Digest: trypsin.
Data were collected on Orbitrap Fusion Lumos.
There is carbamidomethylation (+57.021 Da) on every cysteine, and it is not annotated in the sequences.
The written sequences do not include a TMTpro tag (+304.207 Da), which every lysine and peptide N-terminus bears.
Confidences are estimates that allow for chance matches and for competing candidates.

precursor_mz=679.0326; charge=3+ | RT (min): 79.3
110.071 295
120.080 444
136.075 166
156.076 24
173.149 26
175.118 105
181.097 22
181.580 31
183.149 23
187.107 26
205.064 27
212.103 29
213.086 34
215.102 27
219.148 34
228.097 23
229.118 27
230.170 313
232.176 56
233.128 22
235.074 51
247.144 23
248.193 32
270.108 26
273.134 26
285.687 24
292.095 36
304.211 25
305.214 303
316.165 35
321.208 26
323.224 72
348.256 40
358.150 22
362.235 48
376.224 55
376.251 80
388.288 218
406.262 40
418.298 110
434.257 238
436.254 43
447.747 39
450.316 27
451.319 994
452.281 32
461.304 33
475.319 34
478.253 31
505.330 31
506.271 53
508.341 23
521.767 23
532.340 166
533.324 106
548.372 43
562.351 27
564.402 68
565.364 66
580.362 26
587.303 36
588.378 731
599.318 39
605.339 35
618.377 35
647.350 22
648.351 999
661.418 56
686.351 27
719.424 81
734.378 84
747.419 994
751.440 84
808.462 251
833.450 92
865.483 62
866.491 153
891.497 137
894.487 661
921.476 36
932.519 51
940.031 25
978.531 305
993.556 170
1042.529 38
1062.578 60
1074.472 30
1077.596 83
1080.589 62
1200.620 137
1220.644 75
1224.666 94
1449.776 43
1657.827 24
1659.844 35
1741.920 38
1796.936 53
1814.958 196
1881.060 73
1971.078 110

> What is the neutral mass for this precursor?
2034.076 Da, found by subtracting 1.00728 from the m/z and multiplying the difference by 3.

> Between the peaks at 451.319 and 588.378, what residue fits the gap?
A difference of 137.059 is observed; it matches histidine (H), residue mass 137.059.

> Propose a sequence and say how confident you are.
EVDVFVSM[Oxidation]GYHK
How sure: 0.99

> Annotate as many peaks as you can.
mz,ion
110.071,imm. H
120.080,imm. F
136.075,imm. Y
187.107,internal-VS
205.064,internal-M[Oxidation]G
215.102,internal-VD
219.148,internal-VF-CO
235.074,internal-SM[Oxidation]
247.144,internal-VF
292.095,internal-SM[Oxidation]G
305.214,tag ion
358.150,internal-GYH
376.224,y3++
406.262,a1+
434.257,b1+
451.319,y1+
478.253,y5++
505.330,a2+
521.767,y6++
533.324,b2+
588.378,y2+
648.351,b3+
719.424,a4+
747.419,b4+
751.440,y3+
808.462,y4+
866.491,a5+
891.497,y5-CH4SO+
894.487,b5+
978.531,y6-CH4SO+
993.556,b6+
1042.529,y6+
1062.578,b7-H2O+
1077.596,y7-CH4SO+
1080.589,b7+
1220.644,b9-CH4SO+
1224.666,y8-CH4SO+